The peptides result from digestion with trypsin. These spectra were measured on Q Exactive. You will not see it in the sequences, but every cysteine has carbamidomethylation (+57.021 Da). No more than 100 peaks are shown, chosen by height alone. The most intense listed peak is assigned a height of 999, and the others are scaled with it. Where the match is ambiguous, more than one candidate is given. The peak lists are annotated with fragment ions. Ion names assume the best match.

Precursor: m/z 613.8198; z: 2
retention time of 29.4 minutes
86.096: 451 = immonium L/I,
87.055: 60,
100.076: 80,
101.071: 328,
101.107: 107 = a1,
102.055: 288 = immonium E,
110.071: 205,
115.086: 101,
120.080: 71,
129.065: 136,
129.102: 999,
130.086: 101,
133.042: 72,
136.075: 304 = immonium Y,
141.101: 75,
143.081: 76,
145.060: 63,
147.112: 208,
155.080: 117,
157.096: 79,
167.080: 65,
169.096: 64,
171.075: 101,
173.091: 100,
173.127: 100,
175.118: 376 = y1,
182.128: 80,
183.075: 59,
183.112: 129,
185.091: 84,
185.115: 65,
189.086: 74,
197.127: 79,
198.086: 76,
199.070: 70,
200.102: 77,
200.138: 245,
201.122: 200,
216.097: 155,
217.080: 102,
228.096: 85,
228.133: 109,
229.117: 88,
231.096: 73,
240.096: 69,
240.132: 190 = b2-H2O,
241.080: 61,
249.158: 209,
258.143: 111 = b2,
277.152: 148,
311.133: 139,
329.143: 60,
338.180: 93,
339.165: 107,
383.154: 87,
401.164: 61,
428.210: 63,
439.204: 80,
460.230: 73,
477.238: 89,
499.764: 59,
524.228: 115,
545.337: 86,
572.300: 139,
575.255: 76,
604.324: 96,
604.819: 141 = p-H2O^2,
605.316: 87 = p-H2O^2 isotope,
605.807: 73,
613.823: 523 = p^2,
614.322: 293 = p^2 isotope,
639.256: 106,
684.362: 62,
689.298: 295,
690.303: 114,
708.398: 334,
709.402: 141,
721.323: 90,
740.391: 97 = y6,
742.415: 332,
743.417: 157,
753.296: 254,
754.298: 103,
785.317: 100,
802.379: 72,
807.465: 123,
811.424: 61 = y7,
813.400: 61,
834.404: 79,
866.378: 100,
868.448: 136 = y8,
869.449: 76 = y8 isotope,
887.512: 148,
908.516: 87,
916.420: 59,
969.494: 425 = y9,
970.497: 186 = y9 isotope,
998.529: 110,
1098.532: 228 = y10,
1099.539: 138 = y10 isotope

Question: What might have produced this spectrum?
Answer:
1) KETGATSYLTR | almost certain, 99%
Probably co-isolated: GSTNINDAM[Oxidation]MR (2+), giving b2 145.060, y4 524.228, y5 639.256, y6 753.296, y7 866.378